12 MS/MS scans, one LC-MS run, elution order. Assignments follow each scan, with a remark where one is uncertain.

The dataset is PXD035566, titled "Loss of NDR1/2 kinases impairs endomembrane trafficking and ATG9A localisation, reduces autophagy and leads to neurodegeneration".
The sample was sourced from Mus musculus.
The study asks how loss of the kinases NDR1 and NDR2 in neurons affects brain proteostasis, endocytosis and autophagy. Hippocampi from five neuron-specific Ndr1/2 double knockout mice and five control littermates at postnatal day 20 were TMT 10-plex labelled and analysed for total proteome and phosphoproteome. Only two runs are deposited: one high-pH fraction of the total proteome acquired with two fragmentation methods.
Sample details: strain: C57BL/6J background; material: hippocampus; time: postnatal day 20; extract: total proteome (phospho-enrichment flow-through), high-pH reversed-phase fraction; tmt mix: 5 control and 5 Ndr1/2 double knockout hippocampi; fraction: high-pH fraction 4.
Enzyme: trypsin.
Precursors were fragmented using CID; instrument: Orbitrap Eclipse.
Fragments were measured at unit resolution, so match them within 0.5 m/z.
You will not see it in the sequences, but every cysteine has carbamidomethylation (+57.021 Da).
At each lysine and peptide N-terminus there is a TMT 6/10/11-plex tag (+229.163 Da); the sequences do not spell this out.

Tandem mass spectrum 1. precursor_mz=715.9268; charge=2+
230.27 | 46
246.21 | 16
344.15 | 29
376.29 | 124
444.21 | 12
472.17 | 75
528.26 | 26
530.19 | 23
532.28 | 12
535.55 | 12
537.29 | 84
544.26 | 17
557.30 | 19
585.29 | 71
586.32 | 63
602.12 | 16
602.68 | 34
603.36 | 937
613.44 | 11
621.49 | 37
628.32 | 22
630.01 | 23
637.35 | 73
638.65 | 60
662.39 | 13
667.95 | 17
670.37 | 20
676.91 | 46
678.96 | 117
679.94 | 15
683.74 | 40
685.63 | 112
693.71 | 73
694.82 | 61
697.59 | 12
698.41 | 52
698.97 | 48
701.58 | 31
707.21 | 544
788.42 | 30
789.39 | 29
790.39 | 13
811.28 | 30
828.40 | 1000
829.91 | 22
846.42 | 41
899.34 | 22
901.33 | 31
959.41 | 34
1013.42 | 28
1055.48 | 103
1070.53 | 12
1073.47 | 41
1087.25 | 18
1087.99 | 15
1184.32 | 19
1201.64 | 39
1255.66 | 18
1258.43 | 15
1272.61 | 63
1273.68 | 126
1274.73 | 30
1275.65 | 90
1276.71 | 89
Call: NQIQDARK
Estimated confidence: very strong, 99%
Close rivals: nothing close
Observed mass: 1429.839 Da
Stretches of unproven order: Q4-D5
Assigned peaks:
b(1): 344.15
y(1): 376.29
a(2): 444.21
b(2): 472.17
y(2): 532.28
a(3): 557.30
b(3): 585.29
y(3): 603.36
precursor-H2O++: 707.21
b(5)-NH3: 811.28
b(5): 828.40
y(5): 846.42
b(6): 899.34
y(6): 959.41
b(7): 1055.48

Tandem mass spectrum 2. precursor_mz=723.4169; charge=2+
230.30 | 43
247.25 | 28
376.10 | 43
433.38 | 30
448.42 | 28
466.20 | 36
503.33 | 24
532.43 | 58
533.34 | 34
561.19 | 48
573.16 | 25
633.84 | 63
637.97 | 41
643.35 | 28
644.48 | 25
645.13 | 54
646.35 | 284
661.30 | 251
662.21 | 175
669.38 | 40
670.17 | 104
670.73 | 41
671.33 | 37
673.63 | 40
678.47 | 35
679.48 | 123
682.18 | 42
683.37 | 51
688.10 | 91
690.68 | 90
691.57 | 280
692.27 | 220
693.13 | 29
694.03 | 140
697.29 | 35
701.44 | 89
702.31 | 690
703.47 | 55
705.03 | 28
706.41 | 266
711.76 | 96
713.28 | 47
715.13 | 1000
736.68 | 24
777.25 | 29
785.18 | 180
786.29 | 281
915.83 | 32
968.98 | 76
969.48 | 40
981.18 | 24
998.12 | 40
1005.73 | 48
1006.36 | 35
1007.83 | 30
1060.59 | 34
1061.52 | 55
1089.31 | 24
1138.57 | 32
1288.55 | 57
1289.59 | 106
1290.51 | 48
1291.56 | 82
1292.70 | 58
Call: RFHDEVGK
Estimated confidence: very strong, 99%
Close rivals: nothing close
Observed mass: 1444.819 Da
Stretches of unproven order: F2-H3, V6-G7
Assigned peaks:
y(1): 376.10
y(3): 532.43
y(4)-H2O: 643.35
y(4): 661.30
b(3): 670.17
precursor-NH3++: 715.13
b(4): 785.18
y(7): 1060.59

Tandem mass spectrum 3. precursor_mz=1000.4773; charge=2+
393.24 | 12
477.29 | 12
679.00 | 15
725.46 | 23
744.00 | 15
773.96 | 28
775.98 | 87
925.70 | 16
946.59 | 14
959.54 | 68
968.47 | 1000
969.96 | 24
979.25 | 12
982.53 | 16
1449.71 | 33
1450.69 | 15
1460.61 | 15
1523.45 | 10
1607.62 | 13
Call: YFGTSSSQCM[+15.9949]ETK
Estimated confidence: strong, 90%
Close rivals: nothing close
Observed mass: 1998.940 Da
Stretches of unproven order: F2-S7, Q8-E11, T12-K13
Assigned peaks:
b(1): 393.24
y(2): 477.29
b(7): 959.54

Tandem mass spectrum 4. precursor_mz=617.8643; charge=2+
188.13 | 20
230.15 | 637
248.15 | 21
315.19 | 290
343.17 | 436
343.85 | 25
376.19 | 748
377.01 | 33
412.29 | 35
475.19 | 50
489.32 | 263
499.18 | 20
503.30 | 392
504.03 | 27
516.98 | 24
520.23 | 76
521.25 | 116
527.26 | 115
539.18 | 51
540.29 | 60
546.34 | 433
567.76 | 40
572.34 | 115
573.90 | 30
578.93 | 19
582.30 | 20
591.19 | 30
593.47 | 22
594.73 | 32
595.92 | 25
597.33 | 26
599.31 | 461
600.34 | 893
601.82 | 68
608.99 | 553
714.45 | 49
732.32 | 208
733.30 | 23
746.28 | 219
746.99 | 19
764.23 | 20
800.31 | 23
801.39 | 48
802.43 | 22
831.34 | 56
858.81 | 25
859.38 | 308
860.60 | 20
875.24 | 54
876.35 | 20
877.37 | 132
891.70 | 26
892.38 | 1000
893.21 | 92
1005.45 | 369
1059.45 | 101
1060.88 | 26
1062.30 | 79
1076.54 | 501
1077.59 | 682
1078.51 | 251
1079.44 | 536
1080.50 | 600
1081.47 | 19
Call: M[+15.9949]GSPQLK
Estimated confidence: very strong, 99%
Close rivals: nothing close
Observed mass: 1233.714 Da
Stretches of unproven order: M1-G2, P4-Q5
Assigned peaks:
y(1): 376.19
y(2): 489.32
b(3): 521.25
y(3)-H2O: 599.31
y(3)-NH3 or b(4)-H2O: 600.34
precursor-H2O++: 608.99
y(4): 714.45
b(5): 746.28
y(5): 801.39
y(5) isotope: 802.43
b(6): 859.38

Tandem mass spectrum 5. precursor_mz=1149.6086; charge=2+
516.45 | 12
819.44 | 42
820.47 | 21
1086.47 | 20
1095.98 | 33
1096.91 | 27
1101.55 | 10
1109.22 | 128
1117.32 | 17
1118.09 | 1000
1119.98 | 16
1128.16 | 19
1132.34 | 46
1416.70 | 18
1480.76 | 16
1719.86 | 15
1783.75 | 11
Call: TGQPM[+15.9949]INLYTDRETGK
Estimated confidence: weak, 60%
Close rivals: something else (weak, 40%)
Observed mass: 2297.203 Da
Assigned peaks:
y(5): 819.44
y(5) isotope: 820.47

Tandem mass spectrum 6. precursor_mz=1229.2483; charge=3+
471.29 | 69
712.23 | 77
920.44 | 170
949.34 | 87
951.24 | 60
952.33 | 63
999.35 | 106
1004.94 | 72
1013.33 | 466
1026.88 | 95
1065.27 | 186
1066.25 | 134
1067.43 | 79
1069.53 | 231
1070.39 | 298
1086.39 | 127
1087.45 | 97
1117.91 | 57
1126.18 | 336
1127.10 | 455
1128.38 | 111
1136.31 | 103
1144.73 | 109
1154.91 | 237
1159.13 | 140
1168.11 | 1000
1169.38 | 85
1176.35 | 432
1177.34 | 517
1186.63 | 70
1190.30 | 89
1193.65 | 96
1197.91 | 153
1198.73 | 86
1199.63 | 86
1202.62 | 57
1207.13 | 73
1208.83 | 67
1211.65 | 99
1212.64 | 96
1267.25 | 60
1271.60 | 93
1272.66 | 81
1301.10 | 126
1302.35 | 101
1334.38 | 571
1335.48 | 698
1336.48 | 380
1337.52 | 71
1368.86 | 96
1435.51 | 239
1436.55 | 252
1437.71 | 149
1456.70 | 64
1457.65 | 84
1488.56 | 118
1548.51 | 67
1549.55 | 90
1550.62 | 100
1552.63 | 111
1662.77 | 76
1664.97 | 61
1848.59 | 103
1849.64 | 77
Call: LQLGTSQEGQGQTGSHGELLTPTAGGPAAGCCCR
Estimated confidence: strong, 90%
Close rivals: nothing close
Observed mass: 3684.723 Da
Stretches of unproven order: L1-Q2, L3-E8, G9-Q10, G11-Q12, T13-E18, P22-T23, P27-A29, G30-R34
Assigned peaks:
b(2): 471.29
y(5): 712.23
y(8): 951.24
b(18)++: 1013.33
y(10): 1065.27
y(10) isotope: 1066.25
b(19)++ or b(8)-NH3: 1069.53
b(8): 1086.39
b(8) isotope: 1087.45
b(20)++: 1126.18
y(11): 1136.31
b(21)++: 1176.35
b(10): 1271.60
b(10) isotope: 1272.66
y(13): 1334.38
y(14): 1435.51
y(14) isotope: 1436.55
b(12): 1456.70
y(15): 1548.51

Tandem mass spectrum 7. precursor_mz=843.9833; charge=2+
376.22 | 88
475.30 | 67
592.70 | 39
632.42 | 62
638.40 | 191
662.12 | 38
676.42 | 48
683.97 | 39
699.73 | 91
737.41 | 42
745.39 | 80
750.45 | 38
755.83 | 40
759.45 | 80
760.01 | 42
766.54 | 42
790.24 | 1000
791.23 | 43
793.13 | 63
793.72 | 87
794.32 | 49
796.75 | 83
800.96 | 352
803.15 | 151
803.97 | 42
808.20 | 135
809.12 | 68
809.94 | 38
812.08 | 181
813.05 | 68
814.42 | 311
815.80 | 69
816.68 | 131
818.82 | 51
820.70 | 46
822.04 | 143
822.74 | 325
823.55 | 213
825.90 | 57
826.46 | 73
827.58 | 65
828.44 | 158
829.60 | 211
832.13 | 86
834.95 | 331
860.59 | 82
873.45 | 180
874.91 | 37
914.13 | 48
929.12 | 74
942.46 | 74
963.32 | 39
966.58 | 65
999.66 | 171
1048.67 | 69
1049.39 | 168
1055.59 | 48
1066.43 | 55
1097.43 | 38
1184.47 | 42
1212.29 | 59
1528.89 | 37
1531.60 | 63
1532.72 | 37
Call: CLELQPNNLK
Estimated confidence: strong, 90%
Close rivals: nothing close
Observed mass: 1685.952 Da
Stretches of unproven order: C1-E3, P6-L9
Assigned peaks:
y(1): 376.22
a(2): 475.30
b(3): 632.42
b(4): 745.39
y(5): 814.42
precursor-H2O++: 834.95
b(5): 873.45
y(7): 1055.59
b(7)-H2O: 1066.43

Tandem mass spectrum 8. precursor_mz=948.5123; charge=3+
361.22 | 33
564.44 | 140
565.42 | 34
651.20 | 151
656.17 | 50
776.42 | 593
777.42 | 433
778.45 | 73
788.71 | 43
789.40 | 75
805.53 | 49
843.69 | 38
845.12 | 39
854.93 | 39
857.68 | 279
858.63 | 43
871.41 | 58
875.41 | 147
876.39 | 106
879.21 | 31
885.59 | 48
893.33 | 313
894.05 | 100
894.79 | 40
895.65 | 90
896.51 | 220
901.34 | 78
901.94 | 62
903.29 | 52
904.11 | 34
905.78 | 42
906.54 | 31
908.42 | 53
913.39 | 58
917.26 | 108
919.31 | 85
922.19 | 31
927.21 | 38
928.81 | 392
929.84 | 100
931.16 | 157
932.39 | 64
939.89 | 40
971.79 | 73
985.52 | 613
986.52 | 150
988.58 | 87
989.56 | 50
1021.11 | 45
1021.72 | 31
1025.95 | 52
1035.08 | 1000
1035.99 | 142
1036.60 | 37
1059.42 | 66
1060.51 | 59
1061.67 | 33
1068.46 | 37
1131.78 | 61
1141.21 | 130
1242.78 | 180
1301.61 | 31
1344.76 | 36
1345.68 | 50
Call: MPSKPGEDFEHAALVPDTSK
Estimated confidence: very strong, 99%
Close rivals: nothing close
Observed mass: 2842.515 Da
Stretches of unproven order: P2-H11, P16-D17, T18-K20
Assigned peaks:
b(1): 361.22
y(3): 564.44
y(3) isotope: 565.42
b(8)++ or b(14)-H2O+++: 651.20
y(5): 776.42
b(11)++: 857.68
y(6): 875.41
y(6) isotope: 876.39
b(12)++: 893.33
b(13)-H2O++: 919.31
b(13)++: 928.81
b(14)++: 985.52
y(7): 988.58
y(7) isotope: 989.56

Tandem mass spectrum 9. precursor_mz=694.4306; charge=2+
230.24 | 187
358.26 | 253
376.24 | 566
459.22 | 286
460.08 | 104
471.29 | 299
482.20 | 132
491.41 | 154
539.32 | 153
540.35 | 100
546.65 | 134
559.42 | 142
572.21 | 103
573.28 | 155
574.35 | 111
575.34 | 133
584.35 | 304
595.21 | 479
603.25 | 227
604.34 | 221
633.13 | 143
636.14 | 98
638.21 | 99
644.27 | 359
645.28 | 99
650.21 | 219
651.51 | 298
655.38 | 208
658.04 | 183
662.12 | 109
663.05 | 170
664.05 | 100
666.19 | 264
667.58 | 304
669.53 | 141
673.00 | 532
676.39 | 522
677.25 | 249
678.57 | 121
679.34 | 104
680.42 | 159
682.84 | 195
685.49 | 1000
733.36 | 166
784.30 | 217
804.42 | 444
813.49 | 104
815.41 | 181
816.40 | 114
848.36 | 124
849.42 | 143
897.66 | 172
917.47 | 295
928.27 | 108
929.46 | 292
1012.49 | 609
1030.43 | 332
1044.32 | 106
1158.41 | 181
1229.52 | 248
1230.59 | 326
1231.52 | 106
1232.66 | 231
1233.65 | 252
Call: QLIAEIDK
Estimated confidence: very strong, 99%
Close rivals: nothing close
Observed mass: 1386.847 Da
Stretches of unproven order: none
Assigned peaks:
b(1) or y(1)-H2O: 358.26
y(1): 376.24
y(6)++: 459.22
b(2): 471.29
b(3): 584.35
y(3): 604.34
b(4): 655.38
precursor-H2O++: 685.49
y(4): 733.36
b(5): 784.30
y(5): 804.42
b(6): 897.66
y(6): 917.47
b(7): 1012.49
y(7): 1030.43

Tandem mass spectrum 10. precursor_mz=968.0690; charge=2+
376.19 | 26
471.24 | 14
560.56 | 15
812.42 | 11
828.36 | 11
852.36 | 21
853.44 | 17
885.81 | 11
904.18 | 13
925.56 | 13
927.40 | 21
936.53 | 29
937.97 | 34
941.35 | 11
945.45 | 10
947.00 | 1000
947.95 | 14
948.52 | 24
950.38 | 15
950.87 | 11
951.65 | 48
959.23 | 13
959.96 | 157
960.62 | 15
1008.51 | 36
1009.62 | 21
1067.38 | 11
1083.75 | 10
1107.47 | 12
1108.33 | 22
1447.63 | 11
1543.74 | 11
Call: LREAVQLLEDYK
Estimated confidence: weak, 60%
Close rivals: something else (weak, 40%)
Observed mass: 1934.123 Da
Assigned peaks:
y(1): 376.19
precursor-NH3++: 959.96

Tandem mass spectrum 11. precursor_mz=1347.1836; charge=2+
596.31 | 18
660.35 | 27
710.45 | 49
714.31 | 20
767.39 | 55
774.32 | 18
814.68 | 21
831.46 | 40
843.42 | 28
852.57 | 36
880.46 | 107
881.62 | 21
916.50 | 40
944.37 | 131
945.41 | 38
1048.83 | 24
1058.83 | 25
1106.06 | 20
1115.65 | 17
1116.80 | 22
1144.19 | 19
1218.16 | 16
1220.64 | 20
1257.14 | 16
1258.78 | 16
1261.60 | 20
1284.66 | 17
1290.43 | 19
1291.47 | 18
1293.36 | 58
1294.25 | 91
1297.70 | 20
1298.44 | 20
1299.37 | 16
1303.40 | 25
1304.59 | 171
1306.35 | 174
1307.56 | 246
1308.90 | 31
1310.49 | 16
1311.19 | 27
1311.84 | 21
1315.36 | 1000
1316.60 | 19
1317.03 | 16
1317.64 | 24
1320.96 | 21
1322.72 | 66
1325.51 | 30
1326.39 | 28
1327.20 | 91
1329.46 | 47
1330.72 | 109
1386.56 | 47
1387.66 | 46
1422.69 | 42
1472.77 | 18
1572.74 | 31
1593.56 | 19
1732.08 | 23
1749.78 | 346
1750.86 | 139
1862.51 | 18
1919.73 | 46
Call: VM[+15.9949]AINGIPTEDSTFEEANQLLR
Estimated confidence: strong, 90%
Close rivals: nothing close
Observed mass: 2692.353 Da
Stretches of unproven order: V1-I4, P8-E10, T13-E15, A17-R22
Assigned peaks:
b(4): 660.35
y(6): 714.31
y(13)-H2O++: 767.39
b(6): 831.46
y(7): 843.42
a(7): 916.50
b(7): 944.37
b(7) isotope: 945.41
y(10): 1220.64
y(11): 1307.56
b(11): 1386.56
b(11) isotope: 1387.66
y(12): 1422.69
y(15): 1749.78
y(15) isotope: 1750.86
y(17): 1919.73

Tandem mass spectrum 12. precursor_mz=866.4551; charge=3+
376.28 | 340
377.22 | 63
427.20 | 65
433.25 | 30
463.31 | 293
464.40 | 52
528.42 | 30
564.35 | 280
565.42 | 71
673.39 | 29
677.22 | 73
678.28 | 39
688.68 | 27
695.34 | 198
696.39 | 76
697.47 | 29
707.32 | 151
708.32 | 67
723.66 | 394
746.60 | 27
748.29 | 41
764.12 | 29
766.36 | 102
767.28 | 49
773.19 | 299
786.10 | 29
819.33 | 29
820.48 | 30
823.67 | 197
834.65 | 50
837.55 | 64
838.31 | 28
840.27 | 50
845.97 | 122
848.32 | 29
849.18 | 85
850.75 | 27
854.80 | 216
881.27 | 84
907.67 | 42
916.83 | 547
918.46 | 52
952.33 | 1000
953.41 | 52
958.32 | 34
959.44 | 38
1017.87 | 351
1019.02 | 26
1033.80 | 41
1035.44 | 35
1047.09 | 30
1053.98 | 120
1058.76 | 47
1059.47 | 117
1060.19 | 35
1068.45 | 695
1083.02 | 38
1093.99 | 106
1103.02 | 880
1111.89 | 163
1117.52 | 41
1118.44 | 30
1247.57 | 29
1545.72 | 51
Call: QDSFPISLEQAVTDAAMTSK
Estimated confidence: very strong, 99%
Close rivals: nothing close
Observed mass: 2596.343 Da
Stretches of unproven order: Q1-F4, P5-L8, E9-A11
Assigned peaks:
y(1): 376.28
y(1) isotope: 377.22
y(2): 463.31
y(2) isotope: 464.40
y(3): 564.35
y(3) isotope: 565.42
y(4): 695.34
y(4) isotope: 696.39
b(4): 707.32
b(4) isotope: 708.32
b(11)++: 723.66
y(5): 766.36
y(5) isotope: 767.28
b(12)++: 773.19
y(6)-NH3: 820.48
b(13)++: 823.67
y(6): 837.55
b(14)++: 881.27
b(15)++: 916.83
b(16)++ or y(7): 952.33
b(17)++: 1017.87
y(8)-H2O: 1035.44
y(18)-H2O++: 1053.98
b(18)-H2O++ or b(18)-NH3++: 1059.47
b(18)++: 1068.45
b(19)-H2O++: 1103.02
b(19)++ or y(19)-H2O++: 1111.89
b(8): 1117.52
b(8) isotope: 1118.44